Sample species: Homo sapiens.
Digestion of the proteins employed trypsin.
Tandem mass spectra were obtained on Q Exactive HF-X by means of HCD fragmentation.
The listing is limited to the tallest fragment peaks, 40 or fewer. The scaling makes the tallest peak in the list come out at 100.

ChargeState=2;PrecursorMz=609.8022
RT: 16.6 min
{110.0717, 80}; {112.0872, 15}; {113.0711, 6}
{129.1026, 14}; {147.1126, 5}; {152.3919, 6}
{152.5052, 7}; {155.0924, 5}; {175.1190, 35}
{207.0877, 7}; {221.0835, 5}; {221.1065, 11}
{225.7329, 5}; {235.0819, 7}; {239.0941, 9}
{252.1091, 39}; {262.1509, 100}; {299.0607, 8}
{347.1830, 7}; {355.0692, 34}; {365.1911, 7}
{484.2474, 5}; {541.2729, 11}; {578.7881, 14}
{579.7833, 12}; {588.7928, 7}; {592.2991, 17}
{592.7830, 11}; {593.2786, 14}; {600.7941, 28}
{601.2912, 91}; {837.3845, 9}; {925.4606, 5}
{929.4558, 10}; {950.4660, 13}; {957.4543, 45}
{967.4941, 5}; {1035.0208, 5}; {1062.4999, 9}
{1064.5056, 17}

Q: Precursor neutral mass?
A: By the relation M = (m/z − 1.00728) × 2, M is 1217.590 Da.

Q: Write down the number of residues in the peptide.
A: Residue count: 10.

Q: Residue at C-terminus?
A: R, that is, arginine.

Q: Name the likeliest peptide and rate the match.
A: HNLSGRYESR
Match confidence: secure

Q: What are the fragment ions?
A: imm. H at 110.0717; imm. R-NH3 at 112.0872; y1 at 175.1190; b2-NH3 at 235.0819; b2 at 252.1091; y2 at 262.1509; b3-H2O at 347.1830; b3 at 365.1911; y8 2+ at 484.2474; y9 2+ at 541.2729; p-H2O 2+ at 600.7941; p-NH3 2+ at 601.2912; y7-NH3 at 837.3845; a8 at 929.4558; y8-NH3 at 950.4660; b8 at 957.4543; y8 at 967.4941; y9-NH3 at 1064.5056